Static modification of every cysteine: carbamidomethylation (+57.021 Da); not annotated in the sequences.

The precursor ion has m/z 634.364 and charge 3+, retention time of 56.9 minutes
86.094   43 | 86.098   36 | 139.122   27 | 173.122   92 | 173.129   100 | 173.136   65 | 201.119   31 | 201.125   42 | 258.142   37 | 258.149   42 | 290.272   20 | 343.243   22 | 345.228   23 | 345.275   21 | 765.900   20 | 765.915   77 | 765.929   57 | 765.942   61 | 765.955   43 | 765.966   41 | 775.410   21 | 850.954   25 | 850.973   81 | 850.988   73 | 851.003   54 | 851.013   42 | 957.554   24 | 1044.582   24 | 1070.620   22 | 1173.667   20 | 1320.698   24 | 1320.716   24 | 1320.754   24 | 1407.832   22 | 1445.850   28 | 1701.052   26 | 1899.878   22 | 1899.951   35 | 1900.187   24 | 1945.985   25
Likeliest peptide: TVGLPLFESLEILGREK (confidence 0.90)
Modified residues: none
Molecular formula: C87H145N21O26
Intensity explained: 27%
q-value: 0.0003
From protein: Glutamate--tRNA ligase (gltX, A0A423V1W7)
Peaks accounted for: a2 (173.129) | y15++ (850.988) | y13++ (765.929) | b2 (201.125) | b3 (258.142) | imm. L/I (86.098) | y11 (1320.716) | y8 (957.554) | y10 (1173.667)

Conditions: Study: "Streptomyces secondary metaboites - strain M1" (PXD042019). Source organism: Streptomyces globisporus. Recorded for this sample: strain: M1 (rhizosphere isolate); material: mycelium (intracellular proteins); time: 3 days; extract: tryptic/Lys-C peptides of TCA-precipitated protein. Peptides were generated by digestion with trypsin. Measurements were performed with TripleTOF 5600 as the instrument.